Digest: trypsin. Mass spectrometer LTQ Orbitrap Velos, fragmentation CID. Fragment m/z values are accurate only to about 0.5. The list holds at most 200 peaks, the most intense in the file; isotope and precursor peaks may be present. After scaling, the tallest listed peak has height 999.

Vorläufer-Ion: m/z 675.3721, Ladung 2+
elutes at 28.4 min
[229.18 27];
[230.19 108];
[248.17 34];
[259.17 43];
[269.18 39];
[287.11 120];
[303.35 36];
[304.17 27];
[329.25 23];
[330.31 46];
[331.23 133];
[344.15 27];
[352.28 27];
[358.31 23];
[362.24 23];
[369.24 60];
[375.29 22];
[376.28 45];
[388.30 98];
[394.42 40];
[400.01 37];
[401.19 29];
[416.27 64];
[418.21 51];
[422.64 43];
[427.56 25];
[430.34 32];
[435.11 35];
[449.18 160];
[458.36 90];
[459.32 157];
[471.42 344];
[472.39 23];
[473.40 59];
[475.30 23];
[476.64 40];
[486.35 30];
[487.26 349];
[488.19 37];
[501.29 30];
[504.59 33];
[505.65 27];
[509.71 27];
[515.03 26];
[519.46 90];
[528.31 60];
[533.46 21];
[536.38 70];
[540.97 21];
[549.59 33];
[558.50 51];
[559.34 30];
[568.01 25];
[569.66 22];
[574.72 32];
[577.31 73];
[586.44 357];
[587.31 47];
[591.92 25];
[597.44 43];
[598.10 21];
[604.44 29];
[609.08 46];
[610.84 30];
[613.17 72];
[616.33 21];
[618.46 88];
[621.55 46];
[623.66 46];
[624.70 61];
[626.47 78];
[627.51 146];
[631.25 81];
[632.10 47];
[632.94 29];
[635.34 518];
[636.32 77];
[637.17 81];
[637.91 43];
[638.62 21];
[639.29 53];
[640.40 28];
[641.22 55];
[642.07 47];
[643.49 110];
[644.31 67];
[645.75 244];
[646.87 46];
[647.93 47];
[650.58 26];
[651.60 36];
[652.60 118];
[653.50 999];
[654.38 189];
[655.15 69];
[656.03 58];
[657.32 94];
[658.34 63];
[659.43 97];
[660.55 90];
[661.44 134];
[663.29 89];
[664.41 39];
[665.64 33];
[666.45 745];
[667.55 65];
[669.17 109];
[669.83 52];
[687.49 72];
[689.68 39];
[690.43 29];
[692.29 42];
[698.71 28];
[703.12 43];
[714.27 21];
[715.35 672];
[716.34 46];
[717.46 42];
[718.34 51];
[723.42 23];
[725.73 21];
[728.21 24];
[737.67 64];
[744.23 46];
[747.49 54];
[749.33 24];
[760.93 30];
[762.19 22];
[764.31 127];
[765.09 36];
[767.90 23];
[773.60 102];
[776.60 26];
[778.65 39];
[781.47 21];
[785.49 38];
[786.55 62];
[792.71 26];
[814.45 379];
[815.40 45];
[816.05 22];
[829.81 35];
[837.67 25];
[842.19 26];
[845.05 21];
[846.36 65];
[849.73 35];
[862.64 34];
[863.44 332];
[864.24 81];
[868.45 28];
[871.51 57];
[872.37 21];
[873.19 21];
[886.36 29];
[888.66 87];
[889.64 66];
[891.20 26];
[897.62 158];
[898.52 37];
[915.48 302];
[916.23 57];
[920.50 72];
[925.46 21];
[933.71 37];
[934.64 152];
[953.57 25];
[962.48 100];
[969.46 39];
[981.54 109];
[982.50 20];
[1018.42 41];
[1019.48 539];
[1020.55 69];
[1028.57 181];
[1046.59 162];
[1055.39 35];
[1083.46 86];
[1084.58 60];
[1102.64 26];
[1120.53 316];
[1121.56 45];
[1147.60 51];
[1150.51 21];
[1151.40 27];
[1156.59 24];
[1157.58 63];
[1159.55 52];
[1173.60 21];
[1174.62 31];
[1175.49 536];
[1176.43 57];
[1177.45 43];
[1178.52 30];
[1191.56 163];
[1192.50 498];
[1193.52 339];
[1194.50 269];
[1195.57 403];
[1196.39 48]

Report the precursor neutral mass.
1348.730 Da. Working: subtract the proton mass 1.00728 from the m/z, then multiply by 2.

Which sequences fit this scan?
(+229.16)-TGVVEVTMER - high, 99%

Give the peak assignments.
y3 +MER at 435.11 | y5 +VT at 635.34 | y6 +E at 764.31 | y7 +V at 863.44 | y8 +V at 962.48 | y9 +G at 1019.48 | b1 +(+229.16)-T at 331.23 | b2 +G at 388.30 | b3 +V at 487.26 | b4 +V at 586.44 | b5 +E at 715.35 | b6 +V at 814.45 | b7 +T at 915.48 | b8 +M at 1046.59 | b9 +E at 1175.49 | y2-NH3 at 287.11 | b8-H2O at 1028.57 | b9-H2O at 1157.58 | a3 at 459.32 | parent-H2O(2+) at 666.45 | b3 iso1 at 488.19 | b4 iso1 at 587.31 | y5 iso1 at 636.32 | b5 iso1 at 716.34 | b6 iso1 at 815.40 | y7 iso1 at 864.24 | y9 iso1 at 1020.55 | b9 iso1 at 1176.43